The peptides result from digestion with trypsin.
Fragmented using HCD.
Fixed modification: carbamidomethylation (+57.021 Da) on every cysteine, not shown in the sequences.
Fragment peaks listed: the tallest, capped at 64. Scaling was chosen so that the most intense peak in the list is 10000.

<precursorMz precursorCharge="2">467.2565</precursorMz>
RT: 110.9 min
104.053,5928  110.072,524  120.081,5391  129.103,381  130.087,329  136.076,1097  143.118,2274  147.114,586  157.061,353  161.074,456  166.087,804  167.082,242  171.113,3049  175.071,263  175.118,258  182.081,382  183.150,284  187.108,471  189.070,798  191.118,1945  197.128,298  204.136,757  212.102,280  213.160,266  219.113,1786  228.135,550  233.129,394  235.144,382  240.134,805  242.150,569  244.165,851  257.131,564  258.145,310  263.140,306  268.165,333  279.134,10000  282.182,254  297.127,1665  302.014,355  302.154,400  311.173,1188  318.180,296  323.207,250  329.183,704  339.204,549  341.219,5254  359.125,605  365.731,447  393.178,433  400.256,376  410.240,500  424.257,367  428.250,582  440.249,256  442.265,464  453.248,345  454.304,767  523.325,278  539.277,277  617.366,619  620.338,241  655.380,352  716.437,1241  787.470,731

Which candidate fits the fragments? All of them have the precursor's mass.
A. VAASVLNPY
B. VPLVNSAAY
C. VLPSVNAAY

It is A, VAASVLNPY.

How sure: 0.99
Peak assignments:
- immonium Y, 136.076
- a2, 143.118
- b2, 171.113
- y1, 182.081
- internal ASV-18, 240.134
- b3, 242.150
- internal ASV, 258.145
- y2, 279.134
- b4-18, 311.173
- b4, 329.183
- y3, 393.178
- a5, 400.256
- b5-18, 410.240
- internal VLNP, 424.257
- b5, 428.250
- b6-18, 523.325
- b7, 655.380